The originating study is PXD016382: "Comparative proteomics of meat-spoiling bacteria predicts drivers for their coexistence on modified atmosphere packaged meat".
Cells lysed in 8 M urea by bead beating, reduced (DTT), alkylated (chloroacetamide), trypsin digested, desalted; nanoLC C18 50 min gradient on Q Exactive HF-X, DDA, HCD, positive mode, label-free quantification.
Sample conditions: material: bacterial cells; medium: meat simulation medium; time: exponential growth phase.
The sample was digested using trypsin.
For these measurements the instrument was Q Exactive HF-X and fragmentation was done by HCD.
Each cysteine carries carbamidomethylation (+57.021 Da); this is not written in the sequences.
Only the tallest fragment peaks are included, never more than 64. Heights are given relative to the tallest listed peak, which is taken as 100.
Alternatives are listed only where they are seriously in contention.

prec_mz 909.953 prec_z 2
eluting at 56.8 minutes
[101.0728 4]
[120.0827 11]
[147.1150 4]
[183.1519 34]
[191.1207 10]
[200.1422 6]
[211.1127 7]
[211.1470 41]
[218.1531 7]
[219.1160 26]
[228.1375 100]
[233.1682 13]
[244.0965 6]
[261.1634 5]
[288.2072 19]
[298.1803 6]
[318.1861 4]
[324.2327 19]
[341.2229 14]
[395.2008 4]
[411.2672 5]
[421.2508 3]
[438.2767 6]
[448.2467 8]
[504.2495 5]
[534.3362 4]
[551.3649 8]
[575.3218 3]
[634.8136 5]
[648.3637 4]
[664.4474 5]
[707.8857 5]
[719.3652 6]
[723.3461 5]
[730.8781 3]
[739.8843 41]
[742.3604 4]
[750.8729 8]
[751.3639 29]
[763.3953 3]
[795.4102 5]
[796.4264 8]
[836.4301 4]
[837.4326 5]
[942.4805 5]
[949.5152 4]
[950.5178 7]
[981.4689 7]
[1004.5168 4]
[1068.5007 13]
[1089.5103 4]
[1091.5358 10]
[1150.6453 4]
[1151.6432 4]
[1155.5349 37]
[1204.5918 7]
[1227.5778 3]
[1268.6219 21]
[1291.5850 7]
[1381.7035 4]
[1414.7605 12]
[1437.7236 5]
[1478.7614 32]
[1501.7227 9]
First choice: AFVPLSN[Deamidated]M[Oxidation]FGYATDLR
Reliability: 98%
Runners-up: none found
Modified residues: deamidation on N7 and oxidation on M8
Formula: C83H123N19O25S
Theoretical neutral mass: 1817.8658 Da
Taxon: Brochothrix thermosphacta
Assigned peaks: 120.0827: imm(F), 191.1207: a2, 219.1160: b2, 288.2072: y2, 318.1861: b3, 575.3218: y5, 719.3652: y13-CH4SO^2, 742.3604: y13-H2O^2, 751.3639: y13^2, 795.4102: y7, 942.4805: y8, 1089.5103: y9, 1227.5778: y11-CH4SO, 1291.5850: y11, 1437.7236: y13-CH4SO, 1501.7227: y13